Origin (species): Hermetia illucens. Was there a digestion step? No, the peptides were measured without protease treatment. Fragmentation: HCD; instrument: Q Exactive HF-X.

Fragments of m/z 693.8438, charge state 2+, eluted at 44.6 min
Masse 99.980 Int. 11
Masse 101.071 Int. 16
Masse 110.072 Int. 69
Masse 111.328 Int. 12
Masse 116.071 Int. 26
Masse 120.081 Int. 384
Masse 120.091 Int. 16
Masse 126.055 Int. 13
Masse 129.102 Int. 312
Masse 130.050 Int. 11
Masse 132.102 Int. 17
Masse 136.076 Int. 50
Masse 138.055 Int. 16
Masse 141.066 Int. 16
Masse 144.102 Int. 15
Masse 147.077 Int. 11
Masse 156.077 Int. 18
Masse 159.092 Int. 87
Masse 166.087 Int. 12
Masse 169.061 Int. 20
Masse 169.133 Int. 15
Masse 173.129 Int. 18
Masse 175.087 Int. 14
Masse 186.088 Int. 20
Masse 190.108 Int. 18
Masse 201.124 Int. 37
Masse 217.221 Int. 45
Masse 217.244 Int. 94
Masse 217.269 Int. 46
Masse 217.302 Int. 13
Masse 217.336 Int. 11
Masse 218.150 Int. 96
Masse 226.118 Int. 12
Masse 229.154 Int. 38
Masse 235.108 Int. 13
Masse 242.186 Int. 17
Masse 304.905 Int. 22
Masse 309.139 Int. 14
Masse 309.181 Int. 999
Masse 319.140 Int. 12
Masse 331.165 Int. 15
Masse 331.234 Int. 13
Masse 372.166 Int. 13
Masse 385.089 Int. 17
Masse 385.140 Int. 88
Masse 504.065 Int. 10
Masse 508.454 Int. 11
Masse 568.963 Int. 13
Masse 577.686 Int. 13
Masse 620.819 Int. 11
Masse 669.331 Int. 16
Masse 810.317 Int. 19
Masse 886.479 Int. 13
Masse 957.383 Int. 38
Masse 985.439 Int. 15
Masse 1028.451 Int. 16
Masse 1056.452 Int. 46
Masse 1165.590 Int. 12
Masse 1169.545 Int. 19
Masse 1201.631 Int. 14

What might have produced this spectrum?
ANWEGHDFVIKA [secure]

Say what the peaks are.
218.150 [y2]; 331.234 [y3]; 886.479 [y8]; 186.088 [b2]; 372.166 [b3]; 810.317 [b7]; 957.383 [b8]; 1056.452 [b9]; 1169.545 [b10]; 201.124 [y2-NH3]; 169.061 [b2-NH3]; 110.072 [immonium H]; 120.081 [immonium F]; 159.092 [immonium W]

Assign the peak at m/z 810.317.
The identity of the m/z 810.317 peak is b7: the first 7 residues (ANWEGHD), charge 1+.

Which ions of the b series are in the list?
b2, b3, b7, b8, b9 and b10.